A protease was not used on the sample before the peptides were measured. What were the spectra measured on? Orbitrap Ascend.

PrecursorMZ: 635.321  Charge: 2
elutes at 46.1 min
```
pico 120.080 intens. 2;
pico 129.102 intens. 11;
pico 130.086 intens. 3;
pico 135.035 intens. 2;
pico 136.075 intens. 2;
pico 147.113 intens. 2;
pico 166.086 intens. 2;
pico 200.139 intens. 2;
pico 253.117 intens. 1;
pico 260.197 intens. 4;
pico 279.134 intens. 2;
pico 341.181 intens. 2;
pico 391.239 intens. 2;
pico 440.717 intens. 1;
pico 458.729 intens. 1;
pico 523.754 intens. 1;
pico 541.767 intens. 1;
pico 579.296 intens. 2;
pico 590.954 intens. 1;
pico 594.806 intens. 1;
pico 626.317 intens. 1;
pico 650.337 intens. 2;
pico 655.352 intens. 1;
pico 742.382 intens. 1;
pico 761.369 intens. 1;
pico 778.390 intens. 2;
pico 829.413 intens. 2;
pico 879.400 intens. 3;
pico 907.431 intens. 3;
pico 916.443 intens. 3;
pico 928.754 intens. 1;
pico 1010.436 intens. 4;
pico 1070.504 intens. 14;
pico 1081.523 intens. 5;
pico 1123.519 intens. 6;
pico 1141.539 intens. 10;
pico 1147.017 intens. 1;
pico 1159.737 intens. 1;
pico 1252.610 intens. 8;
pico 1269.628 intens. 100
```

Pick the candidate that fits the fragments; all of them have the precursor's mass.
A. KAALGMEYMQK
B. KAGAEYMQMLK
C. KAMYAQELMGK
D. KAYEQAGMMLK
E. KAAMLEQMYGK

KAYEQAGMMLK, candidate D. b and y ions matched to peaks: 5 for A, 10 for B, 5 for C, 13 for D and 5 for E.

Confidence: firm
Peak labels: 147.113 y1; 260.197 y2; 391.239 y3; 579.296 y5; 650.337 y6; 778.390 y7; 907.431 y8; 1070.504 y9; 1141.539 y10; 200.139 b2; 879.400 b8; 1010.436 b9; 1123.519 b10; 129.102 y1-H2O; 130.086 y1-NH3; 761.369 y7-NH3; 626.317 precursor-H2O(2+); 1269.628 precursor; 136.075 immonium Y